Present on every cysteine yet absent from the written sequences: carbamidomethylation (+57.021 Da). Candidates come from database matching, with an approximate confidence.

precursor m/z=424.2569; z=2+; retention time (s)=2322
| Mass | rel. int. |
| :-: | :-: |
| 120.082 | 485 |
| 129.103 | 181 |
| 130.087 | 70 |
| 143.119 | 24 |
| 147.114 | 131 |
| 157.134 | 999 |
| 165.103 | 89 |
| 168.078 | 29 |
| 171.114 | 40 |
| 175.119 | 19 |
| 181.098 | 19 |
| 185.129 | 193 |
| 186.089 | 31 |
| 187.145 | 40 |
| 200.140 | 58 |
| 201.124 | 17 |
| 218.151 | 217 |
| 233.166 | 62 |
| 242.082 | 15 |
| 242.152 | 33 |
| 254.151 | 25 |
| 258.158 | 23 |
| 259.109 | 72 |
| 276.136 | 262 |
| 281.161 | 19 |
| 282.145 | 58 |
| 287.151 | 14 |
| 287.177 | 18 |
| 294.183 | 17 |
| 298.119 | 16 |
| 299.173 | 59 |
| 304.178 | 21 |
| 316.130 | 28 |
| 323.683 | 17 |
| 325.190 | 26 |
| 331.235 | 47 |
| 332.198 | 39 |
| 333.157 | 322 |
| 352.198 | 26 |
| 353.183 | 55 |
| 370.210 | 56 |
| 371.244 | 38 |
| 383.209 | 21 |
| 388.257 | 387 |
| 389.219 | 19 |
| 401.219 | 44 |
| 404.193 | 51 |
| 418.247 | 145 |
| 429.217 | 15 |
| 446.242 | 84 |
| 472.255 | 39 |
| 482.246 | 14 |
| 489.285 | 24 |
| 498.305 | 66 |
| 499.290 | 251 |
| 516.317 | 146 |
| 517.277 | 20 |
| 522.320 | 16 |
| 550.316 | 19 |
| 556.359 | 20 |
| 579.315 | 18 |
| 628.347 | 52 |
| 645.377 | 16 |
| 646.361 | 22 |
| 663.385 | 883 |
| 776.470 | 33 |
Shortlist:
1) ALFQGIAK - confident
Calculated monoisotopic mass: 846.4963 Da
Cleavages seen: 7 of 7
Source protein: Peptidylprolyl isomerase domain and WD repeat-containing protein 1 (PPWD1, Q96BP3)
Species: Homo sapiens
Order taken from the database: none
Assignments: [(157.134, "a2"), (663.385, "y6"), (120.082, "imm F"), (388.257, "y4"), (333.157, "internal-FQG"), (276.136, "internal-FQ"), (499.290, "y5-17"), (218.151, "y2"), (185.129, "b2"), (129.103, "y1-18"), (516.317, "y5"), (147.114, "y1"), (446.242, "internal-LFQG"), (130.087, "y1-17"), (299.173, "internal-QGI"), (200.140, "y2-18"), (370.210, "internal-QGIA"), (331.235, "y3"), (171.114, "internal-GI"), (332.198, "b3"), (242.152, "internal-GIA"), (776.470, "y7"), (186.089, "internal-QG"), (489.285, "a5"), (143.119, "internal-GI-28"), (646.361, "y6-17"), (517.277, "b5"), (389.219, "internal-LFQ"), (201.124, "y2-17"), (323.683, "y6-17(2+)")]

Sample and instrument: This sample is of Homo sapiens origin. Fragmentation mode: HCD.